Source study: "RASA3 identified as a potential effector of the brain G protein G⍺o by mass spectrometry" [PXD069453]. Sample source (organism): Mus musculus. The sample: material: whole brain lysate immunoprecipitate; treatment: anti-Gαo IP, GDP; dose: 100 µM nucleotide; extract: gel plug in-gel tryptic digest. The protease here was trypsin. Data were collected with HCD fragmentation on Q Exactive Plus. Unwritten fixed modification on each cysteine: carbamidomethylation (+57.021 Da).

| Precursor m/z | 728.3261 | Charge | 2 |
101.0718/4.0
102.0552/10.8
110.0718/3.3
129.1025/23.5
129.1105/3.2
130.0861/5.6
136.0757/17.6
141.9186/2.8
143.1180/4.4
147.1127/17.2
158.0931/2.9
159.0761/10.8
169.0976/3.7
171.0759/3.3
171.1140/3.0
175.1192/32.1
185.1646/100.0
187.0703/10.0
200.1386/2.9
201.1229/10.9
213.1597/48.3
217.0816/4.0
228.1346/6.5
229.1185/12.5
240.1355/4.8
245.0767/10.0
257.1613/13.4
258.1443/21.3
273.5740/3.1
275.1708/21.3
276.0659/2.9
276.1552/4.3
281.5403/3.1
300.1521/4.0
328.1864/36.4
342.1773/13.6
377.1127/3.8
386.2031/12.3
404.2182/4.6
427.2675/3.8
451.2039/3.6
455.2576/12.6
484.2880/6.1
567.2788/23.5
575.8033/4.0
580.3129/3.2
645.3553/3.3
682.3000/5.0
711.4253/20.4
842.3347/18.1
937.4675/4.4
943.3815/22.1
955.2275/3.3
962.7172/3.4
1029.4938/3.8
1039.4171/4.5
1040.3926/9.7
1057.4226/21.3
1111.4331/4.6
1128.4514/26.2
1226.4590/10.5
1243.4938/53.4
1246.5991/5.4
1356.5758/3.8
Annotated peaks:
101.0718  immonium Q
102.0552  immonium E
129.1025  y1-H2O
130.0861  y1-NH3
136.0757  immonium Y
147.1127  y1
159.0761  internal DA-CO
185.1646  a2
187.0703  internal DA
201.1229  internal LD-CO
213.1597  b2
229.1185  internal LD
257.1613  y2-H2O
258.1443  y2-NH3
275.1708  y2
276.0659  internal CD
328.1864  b3
377.1127  internal TCD
386.2031  y3-H2O
404.2182  y3
567.2788  y4
682.3000  y5
842.3347  y6
943.3815  y7
1039.4171  y8-H2O
1040.3926  y8-NH3
1057.4226  y8
1111.4331  y9-NH3
1128.4514  y9
1226.4590  y10-NH3
1243.4938  y10
1356.5758  y11
Best match: VLDANTCDYEQK (0.99)
Formula: C60H94N16O24S | Mass error: +2.0 ppm | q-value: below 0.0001 | Source protein: Serine/threonine-protein kinase MARK1 (Mark1, Q8VHJ5) | Protein positions: 724-735 | Measured neutral mass: 1454.638 Da | Order not shown by the fragments: none